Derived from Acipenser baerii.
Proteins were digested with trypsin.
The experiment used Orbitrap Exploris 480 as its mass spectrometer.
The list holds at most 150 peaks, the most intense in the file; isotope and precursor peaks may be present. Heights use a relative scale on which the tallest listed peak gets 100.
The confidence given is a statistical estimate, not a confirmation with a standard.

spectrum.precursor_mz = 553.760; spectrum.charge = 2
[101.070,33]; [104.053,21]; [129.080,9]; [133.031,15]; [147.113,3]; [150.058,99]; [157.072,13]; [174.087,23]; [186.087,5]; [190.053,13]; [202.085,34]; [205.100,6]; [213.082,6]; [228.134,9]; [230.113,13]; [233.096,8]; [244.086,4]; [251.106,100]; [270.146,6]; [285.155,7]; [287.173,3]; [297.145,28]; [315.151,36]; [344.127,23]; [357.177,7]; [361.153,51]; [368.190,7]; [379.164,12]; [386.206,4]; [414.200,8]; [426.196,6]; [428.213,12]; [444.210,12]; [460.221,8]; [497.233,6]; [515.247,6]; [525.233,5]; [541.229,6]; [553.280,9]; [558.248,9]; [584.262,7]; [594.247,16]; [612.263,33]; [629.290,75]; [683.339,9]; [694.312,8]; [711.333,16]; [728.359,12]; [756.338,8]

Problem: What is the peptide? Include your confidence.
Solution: NSIENAVQTM
Certainty: firm, 99%
Lower-ranked matches: none

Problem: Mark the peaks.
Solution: 251.106: y2, 150.058: y1, 629.290: b6, 361.153: y3-H2O, 202.085: b2, 101.070: imm Q, 612.263: b6-NH3, 174.087: a2, 104.053: imm M, 711.333: b7-NH3, 230.113: int QT, 428.213: int IENA, 444.210: b4, 728.359: b7, 379.164: y3, 558.248: b5, 228.134: int VQ, 233.096: y2-H2O, 460.221: y4-H2O, 414.200: int ENAV, 357.177: int IEN, 285.155: int NAV, 541.229: b5-NH3, 426.196: b4-H2O, 186.087: int NA, 287.173: a3

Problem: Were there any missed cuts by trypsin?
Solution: None present.

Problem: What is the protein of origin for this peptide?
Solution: Guanylate cyclase (EOD39_8564, A0A662YZ26, Acipenser ruthenus), residues 1988 to 1997 (not unique: other genes encoding it, 1).

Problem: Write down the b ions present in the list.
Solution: b2, b4, b5, b6 and b7.

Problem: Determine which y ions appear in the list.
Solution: y1, y2 and y3.